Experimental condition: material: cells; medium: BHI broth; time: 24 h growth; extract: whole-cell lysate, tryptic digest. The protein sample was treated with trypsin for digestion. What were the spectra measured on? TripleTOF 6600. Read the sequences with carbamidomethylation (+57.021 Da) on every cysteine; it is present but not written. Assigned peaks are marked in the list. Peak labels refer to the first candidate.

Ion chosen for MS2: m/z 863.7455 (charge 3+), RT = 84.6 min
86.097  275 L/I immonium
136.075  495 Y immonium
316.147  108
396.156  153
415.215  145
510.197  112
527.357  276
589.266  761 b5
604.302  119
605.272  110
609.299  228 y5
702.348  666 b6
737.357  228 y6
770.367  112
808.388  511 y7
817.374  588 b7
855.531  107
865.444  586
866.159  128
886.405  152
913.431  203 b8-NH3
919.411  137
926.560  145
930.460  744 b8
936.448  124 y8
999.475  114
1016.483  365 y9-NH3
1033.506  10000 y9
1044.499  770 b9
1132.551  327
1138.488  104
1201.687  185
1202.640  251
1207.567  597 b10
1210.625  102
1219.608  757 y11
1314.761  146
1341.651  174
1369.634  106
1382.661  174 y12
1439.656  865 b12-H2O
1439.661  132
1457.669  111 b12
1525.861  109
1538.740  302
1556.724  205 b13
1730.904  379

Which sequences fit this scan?
M(ox)LDNVIDINYYSVPQAQNSNFK
Match probability: 99%

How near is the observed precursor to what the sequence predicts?
The theoretical value, m/z 863.7478, yields a relative error of -2.7 ppm.

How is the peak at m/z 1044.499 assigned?
The m/z 1044.499 peak is b9, meaning the first 9 residues (MLDNVIDIN), charge 1+.